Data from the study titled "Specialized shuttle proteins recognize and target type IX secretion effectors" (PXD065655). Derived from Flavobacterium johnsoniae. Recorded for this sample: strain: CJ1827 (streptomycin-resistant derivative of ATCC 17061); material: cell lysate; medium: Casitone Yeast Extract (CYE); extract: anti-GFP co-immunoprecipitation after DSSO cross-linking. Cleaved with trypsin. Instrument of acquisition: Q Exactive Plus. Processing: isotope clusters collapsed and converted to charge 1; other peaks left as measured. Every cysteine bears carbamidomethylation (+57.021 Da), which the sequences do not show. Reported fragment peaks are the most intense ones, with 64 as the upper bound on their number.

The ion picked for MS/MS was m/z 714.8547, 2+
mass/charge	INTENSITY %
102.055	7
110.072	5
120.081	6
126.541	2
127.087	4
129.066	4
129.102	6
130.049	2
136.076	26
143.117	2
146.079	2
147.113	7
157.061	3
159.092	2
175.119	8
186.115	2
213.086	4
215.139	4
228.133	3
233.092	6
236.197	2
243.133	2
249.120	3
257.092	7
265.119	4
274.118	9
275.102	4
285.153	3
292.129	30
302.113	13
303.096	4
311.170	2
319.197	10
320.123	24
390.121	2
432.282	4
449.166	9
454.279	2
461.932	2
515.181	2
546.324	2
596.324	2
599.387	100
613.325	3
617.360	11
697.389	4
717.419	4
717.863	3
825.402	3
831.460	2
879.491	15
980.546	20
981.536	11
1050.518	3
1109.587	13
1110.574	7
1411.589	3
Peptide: (ac)-NYETYVANITAK (likely)
Peak identities: 147.113 -> y1, 319.197 -> y3, 432.282 -> y4, 546.324 -> y5, 617.360 -> y6, 879.491 -> y8, 980.546 -> y9, 1109.587 -> y10, 157.061 -> b1, 320.123 -> b2, 449.166 -> b3, 129.102 -> y1-18, 302.113 -> b2-18, 303.096 -> b2-17, 129.066 -> a1, 292.129 -> a2, 215.139 -> internal IT, 228.133 -> internal NI, 265.119 -> internal TY, 285.153 -> internal VAN, 102.055 -> imm. E, 136.076 -> imm. Y